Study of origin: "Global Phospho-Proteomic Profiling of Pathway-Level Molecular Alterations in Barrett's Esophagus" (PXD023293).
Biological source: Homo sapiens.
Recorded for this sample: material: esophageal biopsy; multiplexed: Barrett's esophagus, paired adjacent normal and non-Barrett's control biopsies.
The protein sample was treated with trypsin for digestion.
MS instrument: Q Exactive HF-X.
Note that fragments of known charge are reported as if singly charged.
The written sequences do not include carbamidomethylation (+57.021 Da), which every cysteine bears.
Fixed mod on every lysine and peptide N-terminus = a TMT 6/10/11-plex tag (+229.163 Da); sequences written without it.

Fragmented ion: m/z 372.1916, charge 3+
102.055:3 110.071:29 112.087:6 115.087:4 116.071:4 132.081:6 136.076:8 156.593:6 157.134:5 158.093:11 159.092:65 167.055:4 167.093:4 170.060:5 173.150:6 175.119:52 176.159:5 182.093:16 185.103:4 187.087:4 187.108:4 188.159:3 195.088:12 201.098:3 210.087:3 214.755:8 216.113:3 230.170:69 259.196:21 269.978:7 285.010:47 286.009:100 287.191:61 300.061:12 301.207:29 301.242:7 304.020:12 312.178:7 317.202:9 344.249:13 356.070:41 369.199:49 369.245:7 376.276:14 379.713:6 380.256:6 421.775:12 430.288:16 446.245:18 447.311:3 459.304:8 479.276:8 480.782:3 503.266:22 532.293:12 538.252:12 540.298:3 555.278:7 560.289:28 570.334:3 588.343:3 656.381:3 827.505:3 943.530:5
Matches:
* SQ[Deamidated]GGWGHR [almost certain, 99%]
Elemental formula: C45[13C]4H72N15[15N]O14 | Precursor mass error: +1.0 ppm | Bond coverage: 7 of 7 | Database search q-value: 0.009 | Protein: Extracellular matrix protein 1 (ECM1, Q16610) | Order not fixed by the main ion series: none
Fragment ions: 110.071 = H immonium, 112.087 = R-NH3 immonium, 156.593 = y2++, 158.093 = y1-NH3, 159.092 = W immonium, 175.119 = y1, 185.103 = y3++, 230.170 = cleaved tag, 312.178 = y2, 317.202 = b1, 369.199 = y3, 446.245 = b2, 503.266 = b3, 532.293 = a4, 538.252 = y4-NH3, 555.278 = y4, 560.289 = b4